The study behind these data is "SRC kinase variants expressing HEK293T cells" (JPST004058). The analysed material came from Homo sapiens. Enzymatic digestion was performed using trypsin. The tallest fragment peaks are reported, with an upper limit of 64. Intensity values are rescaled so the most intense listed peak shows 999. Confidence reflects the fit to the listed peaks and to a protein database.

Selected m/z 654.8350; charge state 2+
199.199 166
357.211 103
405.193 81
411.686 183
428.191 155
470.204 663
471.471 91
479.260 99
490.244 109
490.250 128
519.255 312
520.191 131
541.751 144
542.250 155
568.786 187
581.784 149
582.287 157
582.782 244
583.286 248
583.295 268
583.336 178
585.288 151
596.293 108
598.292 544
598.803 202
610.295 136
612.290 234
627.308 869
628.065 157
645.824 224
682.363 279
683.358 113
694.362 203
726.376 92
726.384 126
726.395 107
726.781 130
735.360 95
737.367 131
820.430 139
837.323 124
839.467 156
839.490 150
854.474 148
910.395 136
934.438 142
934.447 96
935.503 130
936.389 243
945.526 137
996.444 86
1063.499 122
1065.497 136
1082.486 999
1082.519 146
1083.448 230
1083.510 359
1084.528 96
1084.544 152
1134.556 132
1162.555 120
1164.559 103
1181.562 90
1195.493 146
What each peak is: y4 = 490.250, y5 = 627.308, y6 = 726.376, y7 = 839.467, y8 = 1082.486, y8++ = 541.751, y9++ = 598.292, b3 = 470.204, b4 = 583.286, b5 = 682.363, b7 = 934.447, b8 = 1063.499, b9 = 1162.555, b9++ = 581.784, y3-H2O = 357.211, a9 = 1134.556, precursor-H2O++ = 645.824, y8++ isotope = 542.250, b9++ isotope = 582.287
Ranking:
1) IIY(ph)IVHDEVK - confident
Monoisotopic mass: 1307.6527 Da; Protein match: Proteasome subunit alpha type-3 (PSMA3, P25788); Protein positions: 197-206; Observed mass: 1307.655 Da; Stretches of unproven order: none